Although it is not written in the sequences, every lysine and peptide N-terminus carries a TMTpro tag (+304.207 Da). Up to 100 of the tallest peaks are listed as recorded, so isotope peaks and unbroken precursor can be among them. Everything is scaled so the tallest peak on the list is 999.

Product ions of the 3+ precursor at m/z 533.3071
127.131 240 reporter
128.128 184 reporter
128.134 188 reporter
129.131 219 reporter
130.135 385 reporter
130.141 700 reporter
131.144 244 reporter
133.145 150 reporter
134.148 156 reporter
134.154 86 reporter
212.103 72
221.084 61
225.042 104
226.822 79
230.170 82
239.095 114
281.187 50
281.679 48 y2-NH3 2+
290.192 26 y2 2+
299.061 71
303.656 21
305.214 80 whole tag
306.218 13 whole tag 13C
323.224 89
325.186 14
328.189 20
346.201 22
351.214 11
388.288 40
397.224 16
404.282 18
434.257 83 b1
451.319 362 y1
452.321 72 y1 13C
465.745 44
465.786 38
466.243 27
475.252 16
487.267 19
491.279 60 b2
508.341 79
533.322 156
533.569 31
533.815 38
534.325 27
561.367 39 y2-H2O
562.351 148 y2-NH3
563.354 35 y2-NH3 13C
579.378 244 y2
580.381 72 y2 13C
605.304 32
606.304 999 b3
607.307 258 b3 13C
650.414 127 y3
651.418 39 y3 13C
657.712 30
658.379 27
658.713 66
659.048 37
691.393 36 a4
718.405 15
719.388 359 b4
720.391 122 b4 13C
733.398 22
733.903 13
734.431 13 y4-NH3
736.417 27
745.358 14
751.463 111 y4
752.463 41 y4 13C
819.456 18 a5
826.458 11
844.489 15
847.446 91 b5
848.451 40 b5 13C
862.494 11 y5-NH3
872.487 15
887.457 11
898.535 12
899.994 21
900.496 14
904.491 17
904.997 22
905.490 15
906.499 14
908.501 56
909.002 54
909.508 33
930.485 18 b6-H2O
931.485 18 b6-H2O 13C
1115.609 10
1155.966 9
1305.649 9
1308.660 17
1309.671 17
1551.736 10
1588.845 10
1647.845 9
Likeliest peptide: EGDIQTAQK (confidence 99%)
PTMs: only the fixed ones; Molecular formula: C56[13C]14H118N14[15N]4O23; Monoisotopic mass: 1596.8968 Da; Intensity explained: 75%; Cleavages seen: 8 of 8; Residues the ladder does not order: none

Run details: Proteolytic enzyme: trypsin. Acquisition instrument: Orbitrap Fusion Lumos.